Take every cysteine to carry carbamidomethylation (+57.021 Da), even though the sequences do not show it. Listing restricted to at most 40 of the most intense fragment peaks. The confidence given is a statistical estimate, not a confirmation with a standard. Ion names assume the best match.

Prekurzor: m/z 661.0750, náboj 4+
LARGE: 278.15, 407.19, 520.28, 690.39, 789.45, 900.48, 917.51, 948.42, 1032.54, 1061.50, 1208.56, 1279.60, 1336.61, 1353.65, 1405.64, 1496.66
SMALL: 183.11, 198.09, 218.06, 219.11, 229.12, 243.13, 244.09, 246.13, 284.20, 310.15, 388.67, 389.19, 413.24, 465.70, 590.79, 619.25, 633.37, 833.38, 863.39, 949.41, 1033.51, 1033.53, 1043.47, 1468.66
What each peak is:
| m/z | ion |
|---|---|
| 218.06 | internal GC |
| 219.11 | internal FA |
| 229.12 | internal ID |
| 243.13 | internal LE |
| 244.09 | internal DQ |
| 278.15 | y2 |
| 284.20 | internal GLL |
| 310.15 | b3 |
| 389.19 | y3-H2O |
| 407.19 | y3 |
| 413.24 | internal GLLE |
| 465.70 | b9-H2O++ |
| 520.28 | y4 |
| 619.25 | b6 |
| 633.37 | y5 |
| 690.39 | y6 |
| 789.45 | y7 |
| 833.38 | b8 |
| 900.48 | y8-NH3 |
| 917.51 | y8 |
| 948.42 | b9 |
| 1032.54 | y9 |
| 1033.51 | a10 |
| 1061.50 | b10 |
| 1208.56 | b11 |
| 1279.60 | b12 |
| 1336.61 | b13 |
| 1468.66 | a14 |
| 1496.66 | b14 |
Candidate peptides:
  TAHN[Deamidated]GHTIDIFAGCLDQVGLLEMK, probability 95%
Molecular formula: C114H181N31O37S2
Calculated monoisotopic mass: 2640.2676 Da
Precursor error: +1.2 ppm
Bonds covered: 17 of 23
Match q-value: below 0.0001
Order taken from the database: T1-H3, N4-H6, T7-I8, M23-K24

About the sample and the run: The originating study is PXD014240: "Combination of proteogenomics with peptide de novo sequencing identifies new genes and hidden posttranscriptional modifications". The sample originates from Sordaria macrospora. Digest: trypsin.